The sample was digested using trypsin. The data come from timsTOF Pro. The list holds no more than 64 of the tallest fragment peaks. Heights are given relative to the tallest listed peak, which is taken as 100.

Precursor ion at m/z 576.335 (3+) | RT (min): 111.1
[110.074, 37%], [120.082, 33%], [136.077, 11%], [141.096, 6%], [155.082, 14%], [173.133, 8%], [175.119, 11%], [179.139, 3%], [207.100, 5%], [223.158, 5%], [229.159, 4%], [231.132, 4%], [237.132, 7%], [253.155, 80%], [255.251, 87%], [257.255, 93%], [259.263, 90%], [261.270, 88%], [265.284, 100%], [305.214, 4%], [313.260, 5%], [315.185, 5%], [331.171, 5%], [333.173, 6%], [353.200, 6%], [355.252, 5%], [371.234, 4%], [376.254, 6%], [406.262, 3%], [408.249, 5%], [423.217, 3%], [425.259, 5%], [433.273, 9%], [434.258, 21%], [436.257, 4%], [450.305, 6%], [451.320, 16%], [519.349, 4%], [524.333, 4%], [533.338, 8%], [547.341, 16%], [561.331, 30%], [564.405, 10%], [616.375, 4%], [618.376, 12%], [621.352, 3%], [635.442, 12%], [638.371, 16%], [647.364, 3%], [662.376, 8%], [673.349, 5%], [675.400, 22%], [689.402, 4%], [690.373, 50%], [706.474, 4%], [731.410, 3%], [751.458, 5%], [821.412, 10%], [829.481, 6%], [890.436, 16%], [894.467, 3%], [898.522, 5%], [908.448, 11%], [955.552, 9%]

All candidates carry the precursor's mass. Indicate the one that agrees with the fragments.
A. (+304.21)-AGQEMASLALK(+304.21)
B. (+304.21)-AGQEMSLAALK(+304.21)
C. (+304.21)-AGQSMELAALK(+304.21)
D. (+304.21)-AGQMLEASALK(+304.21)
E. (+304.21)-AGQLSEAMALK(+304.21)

Answer: B

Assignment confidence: 99%
Explained peaks:
cleaved tag 305.214
b1 376.254
b2 433.273
y1 451.320
a3 533.338
b3 561.331
y2 564.405
y3 635.442
a4 662.376
b4-NH3 673.349
b4 690.373
y4 706.474
b5 821.412
b6-H2O 890.436
b6 908.448